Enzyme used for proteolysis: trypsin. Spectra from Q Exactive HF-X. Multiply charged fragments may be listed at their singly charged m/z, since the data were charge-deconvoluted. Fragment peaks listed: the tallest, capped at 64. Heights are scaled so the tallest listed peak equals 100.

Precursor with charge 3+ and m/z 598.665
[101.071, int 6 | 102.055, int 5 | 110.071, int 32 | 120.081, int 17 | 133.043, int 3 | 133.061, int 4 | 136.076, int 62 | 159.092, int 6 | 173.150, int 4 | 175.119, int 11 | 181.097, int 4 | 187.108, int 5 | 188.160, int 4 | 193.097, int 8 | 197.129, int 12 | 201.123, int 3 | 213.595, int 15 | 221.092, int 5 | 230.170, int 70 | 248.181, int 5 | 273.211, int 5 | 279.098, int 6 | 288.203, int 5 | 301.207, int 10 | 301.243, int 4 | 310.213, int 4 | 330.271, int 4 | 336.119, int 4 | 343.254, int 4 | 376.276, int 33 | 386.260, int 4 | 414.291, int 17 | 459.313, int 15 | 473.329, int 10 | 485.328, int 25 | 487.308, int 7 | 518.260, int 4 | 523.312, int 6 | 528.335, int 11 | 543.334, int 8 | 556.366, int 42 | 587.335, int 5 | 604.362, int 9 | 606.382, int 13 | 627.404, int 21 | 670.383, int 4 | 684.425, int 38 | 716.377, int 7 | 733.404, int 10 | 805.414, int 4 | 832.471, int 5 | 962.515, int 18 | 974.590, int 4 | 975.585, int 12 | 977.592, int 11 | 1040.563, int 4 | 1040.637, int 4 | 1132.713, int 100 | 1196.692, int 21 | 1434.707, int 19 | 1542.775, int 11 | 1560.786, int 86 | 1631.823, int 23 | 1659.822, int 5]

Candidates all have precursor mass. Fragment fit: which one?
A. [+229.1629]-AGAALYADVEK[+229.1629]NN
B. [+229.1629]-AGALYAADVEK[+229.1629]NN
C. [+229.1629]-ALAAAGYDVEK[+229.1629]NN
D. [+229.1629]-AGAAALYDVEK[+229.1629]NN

Answer: C
Matches among the b and y ions: 6 for A, 6 for B, 11 for C and 7 for D.

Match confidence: very high
Peak assignments: 133.061 = y1, 604.362 = y3, 733.404 = y4, 832.471 = y5, 301.207 = b1, 414.291 = b2, 485.328 = b3, 556.366 = b4, 627.404 = b5, 684.425 = b6, 962.515 = b8, 587.335 = y3-NH3, 716.377 = y4-NH3, 273.211 = a1, 336.119 = int(GYD), 102.055 = immonium E, 136.076 = immonium Y, 230.170 = cleaved tag